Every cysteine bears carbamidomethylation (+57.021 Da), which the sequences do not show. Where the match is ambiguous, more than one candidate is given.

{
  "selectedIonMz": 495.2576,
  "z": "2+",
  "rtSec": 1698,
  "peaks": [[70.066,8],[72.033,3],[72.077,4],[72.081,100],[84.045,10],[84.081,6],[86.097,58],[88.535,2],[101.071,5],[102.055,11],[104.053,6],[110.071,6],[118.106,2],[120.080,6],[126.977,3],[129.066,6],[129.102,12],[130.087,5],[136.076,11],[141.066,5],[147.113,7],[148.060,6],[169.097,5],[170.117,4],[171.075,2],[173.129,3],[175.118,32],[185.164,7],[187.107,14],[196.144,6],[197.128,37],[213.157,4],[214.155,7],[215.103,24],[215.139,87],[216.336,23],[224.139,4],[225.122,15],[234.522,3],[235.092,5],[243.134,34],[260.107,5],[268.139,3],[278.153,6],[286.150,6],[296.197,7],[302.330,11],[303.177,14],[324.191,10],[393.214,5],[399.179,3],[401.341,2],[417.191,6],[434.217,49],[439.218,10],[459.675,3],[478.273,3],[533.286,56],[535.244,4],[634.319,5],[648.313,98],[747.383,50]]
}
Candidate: ELVDVMQR
How sure: almost certain
Modified residues: none
Elemental formula: C41H72N12O14S
Matched intensity: 74%
Cleavages seen: 6 of 7
From protein: Dynamin GTPase (QR46_4229, A0A132NNZ5)
Precursor neutral mass: 988.501 Da
Assigned peaks: immonium V (72.08), y5 (648.31), a2 (215.14), immonium L/I (86.10), y4 (533.29), y6 (747.38), y3 (434.22), b2 (243.13), y1 (175.12), internal VD (215.10), b2-18 (225.12), y2 (303.18), internal VD-28 (187.11), a1 (102.06), b4-18 (439.22), b3-18 (324.19), immonium E-18 (84.05), internal LV-28 (185.16), immonium M (104.05), y2-17 (286.15), y3-17 (417.19), immonium Q (101.07), internal MQ (260.11), internal LV (213.16)

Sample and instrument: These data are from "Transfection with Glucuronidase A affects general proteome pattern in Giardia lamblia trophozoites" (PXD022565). The sample was obtained from Giardia duodenalis assemblage B. Sample conditions: strain: WBC6; material: trophozoites; genotype: wild type (untransfected); medium: modified TYI-S-33. The digestion used trypsin. Recorded with HCD fragmentation (instrument: Q Exactive HF).